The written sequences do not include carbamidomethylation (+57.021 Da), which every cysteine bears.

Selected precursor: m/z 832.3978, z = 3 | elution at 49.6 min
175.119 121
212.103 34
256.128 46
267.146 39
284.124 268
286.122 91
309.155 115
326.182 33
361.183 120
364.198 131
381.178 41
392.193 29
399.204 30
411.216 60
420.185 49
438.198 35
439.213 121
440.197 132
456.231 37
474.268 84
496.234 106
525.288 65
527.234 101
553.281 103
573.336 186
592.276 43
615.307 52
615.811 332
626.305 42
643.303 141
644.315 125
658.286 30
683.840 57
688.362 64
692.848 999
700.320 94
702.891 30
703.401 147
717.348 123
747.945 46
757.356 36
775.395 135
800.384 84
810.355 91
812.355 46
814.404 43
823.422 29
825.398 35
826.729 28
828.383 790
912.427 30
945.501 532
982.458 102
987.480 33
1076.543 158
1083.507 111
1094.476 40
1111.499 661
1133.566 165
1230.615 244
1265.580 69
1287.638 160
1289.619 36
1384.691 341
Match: AMVHGFGQPGEPGPGMLGSDVIGER, probability 99%
Modifications: none | Calculated mass: 2494.1733 Da | Precursor error: -0.7 ppm | Share of listed intensity explained: 84% | Cleavages seen: 18 of 24 | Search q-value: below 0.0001 | From protein: Oxidoreductase (FRAAL4040, Q0RII6) | Order not shown by the fragments: A1-H4, P9-G10, L17-G18, G23-E24
Labelled peaks:
175.119 121 y1
212.103 34 int(GPG)
256.128 46 unassigned
267.146 39 unassigned
284.124 268 int(PGE)
286.122 91 int(PGM)
309.155 115 int(PGPG)
326.182 33 unassigned
361.183 120 y3
364.198 131 unassigned
381.178 41 int(PGEP)
392.193 29 unassigned
399.204 30 int(PGML)
411.216 60 a4
420.185 49 unassigned
438.198 35 int(PGEPG)
439.213 121 b4
440.197 132 int(PGPGM)
456.231 37 int(PGMLG)
474.268 84 y4
496.234 106 b5
525.288 65 unassigned
527.234 101 unassigned
553.281 103 int(PGPGML)
573.336 186 y5
592.276 43 unassigned
615.307 52 a6
615.811 332 y12++
626.305 42 unassigned
643.303 141 b6
644.315 125 unassigned
658.286 30 unassigned
683.840 57 y14-H2O++
688.362 64 y6
692.848 999 y14++
700.320 94 b7
702.891 30 unassigned
703.401 147 unassigned
717.348 123 unassigned
747.945 46 unassigned
757.356 36 unassigned
775.395 135 y7
800.384 84 a8
810.355 91 unassigned
812.355 46 unassigned
814.404 43 y8-H2O
823.422 29 unassigned
825.398 35 y17-H2O++
826.729 28 p-NH3+++
828.383 790 b8
912.427 30 unassigned
945.501 532 y9
982.458 102 b10
987.480 33 unassigned
1076.543 158 y10
1083.507 111 a11
1094.476 40 b11-NH3
1111.499 661 b11
1133.566 165 y11
1230.615 244 y12
1265.580 69 b13
1287.638 160 y13
1289.619 36 unassigned
1384.691 341 y14

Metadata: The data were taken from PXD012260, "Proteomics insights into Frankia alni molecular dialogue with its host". This sample is of Frankia alni ACN14a origin. Protein digestion was performed with trypsin. What were the spectra measured on? Q Exactive.